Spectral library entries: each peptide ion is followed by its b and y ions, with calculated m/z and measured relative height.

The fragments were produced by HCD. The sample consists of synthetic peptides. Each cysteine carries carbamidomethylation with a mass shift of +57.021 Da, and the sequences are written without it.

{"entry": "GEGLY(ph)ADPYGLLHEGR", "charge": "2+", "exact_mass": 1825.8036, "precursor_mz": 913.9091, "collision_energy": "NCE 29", "mass": [175.119,187.071,232.140,244.093,357.177,361.183,498.242,521.277,578.791,600.207,611.326,614.309,671.244,724.410,735.824,781.432,786.271,792.366,820.877,885.398,944.495,1041.548,1046.387,1103.408,1156.575,1216.492,1227.612,1329.576,1466.635,1470.641,1595.678], "h": [2,3,8,9,6,8,18,6,1,17,14,1,5,4,10,15,24,6,22,1,4,100,3,2,16,3,16,3,3,8,2], "ann": ["y_1","b_2","y_2","b_3","b_4","y_3","y_4","y_9++","y_10++","b_5","y_5","y_11++","b_6","y_6","y_12++","y_7","b_7","y_13++","y_14++","y_15++","y_8","y_9","b_9","b_10","y_10","b_11","y_11","b_12","b_13","y_12","b_14"]}

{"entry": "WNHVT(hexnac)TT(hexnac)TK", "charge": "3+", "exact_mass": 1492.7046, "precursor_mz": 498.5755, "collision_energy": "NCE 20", "mass": [147.113,301.130,438.188,537.257,552.288,653.335], "h": [13,100,89,80,50,16], "ann": ["y_1","b_2","b_3","b_4","y_3","y_4"]}

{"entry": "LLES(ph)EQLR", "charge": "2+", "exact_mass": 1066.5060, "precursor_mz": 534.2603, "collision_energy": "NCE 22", "mass": [175.119,227.175,288.203,356.218,416.262,421.176,477.718,545.304,712.303,780.318,841.345,954.429], "h": [25,94,14,11,13,30,49,9,33,4,100,20], "ann": ["y_1","b_2","y_2","b_3","y_3","y_6++","y_7++","y_4","y_5","b_6","y_6","y_7"]}

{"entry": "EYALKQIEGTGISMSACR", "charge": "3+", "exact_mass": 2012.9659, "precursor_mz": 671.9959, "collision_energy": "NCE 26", "mass": [175.119,247.113,293.113,356.149,364.150,406.187,412.691,477.234,493.219,516.772,595.806,624.259,652.348,695.864,711.291,769.377,824.375,825.919,846.472,861.437,881.397,975.515,1039.466,1190.605], "h": [4,2,5,4,4,11,4,1,37,1,8,30,2,2,100,4,10,2,2,11,20,5,7,9], "ann": ["y_1","y_4++","b_2","y_6++","b_3","y_3","y_7++","b_4","y_4","b_9++","b_11++","y_5","b_12++","b_13++","y_6","y_14++","y_7","y_15++","b_7","y_16++","y_8","b_8","y_10","b_11"]}